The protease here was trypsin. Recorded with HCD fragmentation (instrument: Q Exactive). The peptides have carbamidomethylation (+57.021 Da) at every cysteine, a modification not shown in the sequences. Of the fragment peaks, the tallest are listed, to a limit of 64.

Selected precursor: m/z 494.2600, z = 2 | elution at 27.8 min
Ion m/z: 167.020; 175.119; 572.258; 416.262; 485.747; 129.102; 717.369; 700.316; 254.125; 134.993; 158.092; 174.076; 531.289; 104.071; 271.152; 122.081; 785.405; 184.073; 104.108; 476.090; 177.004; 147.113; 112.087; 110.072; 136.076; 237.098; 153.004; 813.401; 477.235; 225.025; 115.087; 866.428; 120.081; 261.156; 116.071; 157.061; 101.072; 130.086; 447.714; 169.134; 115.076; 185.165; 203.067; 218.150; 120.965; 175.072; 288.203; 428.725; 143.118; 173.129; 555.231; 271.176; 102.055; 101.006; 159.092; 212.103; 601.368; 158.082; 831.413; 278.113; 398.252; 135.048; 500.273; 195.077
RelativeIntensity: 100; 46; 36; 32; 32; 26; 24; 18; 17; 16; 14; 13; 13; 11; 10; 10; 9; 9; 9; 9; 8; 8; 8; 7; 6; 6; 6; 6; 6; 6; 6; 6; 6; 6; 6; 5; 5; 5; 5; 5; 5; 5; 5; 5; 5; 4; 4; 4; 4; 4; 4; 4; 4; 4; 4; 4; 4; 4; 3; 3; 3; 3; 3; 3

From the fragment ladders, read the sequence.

For precursor m/z 494.2600 and charge 2+: neutral mass 986.505 Da.

The y ladder begins at 19.018 (water plus a proton) and is read from the C-terminus:
y1 175.119: +156.101 = R
y2 288.203: +113.084 = L/I
y3 416.262: +128.059 = Q
y4 531.289: +115.027 = D
y5 717.369: +186.080 = W
What is left from the last y ion to MH+: 270.14 = possibly N + R (order not shown)

For the b series, read from the N-terminus and start from a proton (1.007):
b2 271.152: +270.145 = possibly N + R (order not shown)
b4 572.258: +301.106 = possibly D + W (order not shown)
b5 700.316: +128.058 = Q
b6 813.401: +113.085 = L/I
From: last b ion; to: whole peptide (MH+ - H2O); difference: 156.10 = R

Sequence with mass gaps: (270.145 Da)WDQLR. L is written for L/I.

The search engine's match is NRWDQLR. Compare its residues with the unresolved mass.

270.145 Da is NR, whose residues add up to 270.144.
Total: 986.505 Da calculated, 986.505 Da from the precursor.

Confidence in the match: 99%
Fragment assignments: 101.07 (imm(Q)), 112.09 (imm(R-NH3)), 158.09 (y1-NH3), 159.09 (imm(W)), 175.12 (y1), 254.13 (b2-NH3), 271.15 (b2), 271.18 (y2-NH3), 288.20 (y2), 398.25 (y3-H2O), 416.26 (y3), 428.73 (y6-NH3²⁺), 485.75 (p-NH3²⁺), 531.29 (y4), 555.23 (b4-NH3), 572.26 (b4), 700.32 (b5), 717.37 (y5), 785.41 (a6), 813.40 (b6)